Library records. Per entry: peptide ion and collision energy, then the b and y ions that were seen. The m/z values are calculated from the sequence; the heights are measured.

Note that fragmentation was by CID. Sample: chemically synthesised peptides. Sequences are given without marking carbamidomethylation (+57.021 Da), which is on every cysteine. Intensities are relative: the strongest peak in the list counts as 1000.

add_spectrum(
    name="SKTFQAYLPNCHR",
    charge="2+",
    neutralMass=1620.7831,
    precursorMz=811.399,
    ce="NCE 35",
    ms2=[(312.178, 20, "y2"), (317.182, 20, "b3"), (464.250, 40, "b4"), (470.250, 10, "b8(2+)"), (472.209, 30, "y3"), (480.229, 10, "y7(2+)"), (518.777, 10, "b9(2+)"), (575.798, 20, "b10(2+)"), (586.251, 40, "y4"), (592.309, 40, "b5"), (653.311, 50, "y10(2+)"), (655.814, 30, "b11(2+)"), (663.346, 80, "b6"), (683.304, 1000, "y5"), (703.835, 190, "y11(2+)"), (724.343, 40, "b12(2+)"), (767.883, 110, "y12(2+)"), (796.388, 410, "y6"), (826.409, 70, "b7"), (939.493, 390, "b8"), (959.452, 310, "y7"), (1030.489, 280, "y8"), (1158.547, 100, "y9"), (1305.616, 60, "y10"), (1310.620, 20, "b11"), (1406.663, 40, "y11"), (1447.679, 50, "b12")]
)

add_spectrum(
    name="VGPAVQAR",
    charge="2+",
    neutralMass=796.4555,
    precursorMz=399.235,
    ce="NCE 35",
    ms2=[(157.097, 20, "b2"), (175.119, 40, "y1"), (246.156, 20, "y2"), (321.190, 1000, "y6(2+)"), (325.187, 40, "b4"), (349.701, 130, "y7(2+)"), (374.215, 80, "y3"), (424.255, 40, "b5"), (473.283, 90, "y4"), (544.320, 20, "y5"), (641.373, 40, "y6"), (698.394, 30, "y7")]
)

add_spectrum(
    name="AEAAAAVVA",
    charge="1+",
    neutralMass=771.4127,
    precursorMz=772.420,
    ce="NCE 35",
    ms2=[(414.198, 40, "b5"), (485.235, 100, "b6"), (584.304, 540, "b7"), (683.372, 1000, "b8"), (701.383, 30, "y8")]
)

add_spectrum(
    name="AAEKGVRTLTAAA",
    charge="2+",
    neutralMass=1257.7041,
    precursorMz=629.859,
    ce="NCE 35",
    ms2=[(232.129, 10, "y3"), (272.124, 50, "b3"), (333.177, 30, "y4"), (356.709, 20, "b7(2+)"), (400.219, 90, "b4"), (401.743, 20, "y8(2+)"), (407.233, 10, "b8(2+)"), (430.253, 20, "y9(2+)"), (446.261, 40, "y5"), (457.241, 80, "b5"), (463.775, 20, "b9(2+)"), (494.301, 240, "y10(2+)"), (514.298, 440, "b10(2+)"), (547.309, 50, "y6"), (549.817, 990, "b11(2+)"), (556.309, 150, "b6"), (558.822, 170, "y11(2+)"), (585.336, 1000, "b12(2+)"), (594.341, 180, "y12(2+)"), (703.410, 180, "y7"), (712.410, 70, "b7"), (802.478, 110, "y8"), (813.458, 80, "b8"), (859.500, 720, "y9"), (926.542, 220, "b9"), (987.595, 80, "y10"), (1027.589, 90, "b10"), (1098.627, 80, "b11")]
)

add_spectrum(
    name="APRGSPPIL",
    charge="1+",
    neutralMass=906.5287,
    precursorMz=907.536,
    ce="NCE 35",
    ms2=[(325.198, 145, "b3"), (342.239, 60, "y3"), (382.220, 48, "b4"), (439.292, 1000, "y4"), (469.252, 241, "b5"), (526.324, 12, "y5"), (566.305, 24, "b6"), (663.357, 36, "b7"), (739.446, 928, "y7"), (776.441, 337, "b8"), (836.499, 48, "y8")]
)

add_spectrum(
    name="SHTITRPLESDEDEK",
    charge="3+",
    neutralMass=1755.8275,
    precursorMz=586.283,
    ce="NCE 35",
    ms2=[(225.098, 230, "b2"), (276.155, 220, "y2"), (326.146, 40, "b3"), (391.182, 10, "y3"), (520.225, 60, "y4"), (609.286, 10, "y10(2+)"), (619.312, 40, "b11(2+)"), (659.810, 50, "y11(2+)"), (683.833, 20, "b12(2+)"), (696.379, 20, "b6"), (716.352, 470, "y12(2+)"), (722.284, 20, "y6"), (741.347, 400, "b13(2+)"), (766.876, 1000, "y13(2+)"), (805.868, 60, "b14(2+)"), (1061.463, 10, "y9")]
)

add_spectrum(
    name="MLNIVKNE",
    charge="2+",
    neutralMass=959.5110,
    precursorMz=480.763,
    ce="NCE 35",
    ms2=[(148.060, 30, "y1"), (245.132, 340, "b2"), (262.103, 140, "y2"), (350.215, 50, "b6(2+)"), (359.175, 340, "b3"), (390.198, 270, "y3"), (407.236, 40, "b7(2+)"), (415.243, 90, "y7(2+)"), (472.259, 1000, "b4"), (489.267, 600, "y4"), (571.327, 240, "b5"), (602.351, 230, "y5"), (699.422, 120, "b6"), (716.394, 860, "y6"), (813.465, 100, "b7"), (829.478, 80, "y7")]
)

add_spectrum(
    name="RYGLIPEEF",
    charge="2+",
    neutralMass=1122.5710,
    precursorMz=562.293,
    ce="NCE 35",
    ms2=[(166.086, 20, "y1"), (295.129, 20, "y2"), (415.232, 20, "b7(2+)"), (479.753, 150, "b8(2+)"), (490.277, 40, "b4"), (521.224, 860, "y4"), (603.361, 1000, "b5"), (634.308, 40, "y5"), (829.457, 50, "b7"), (958.499, 100, "b8")]
)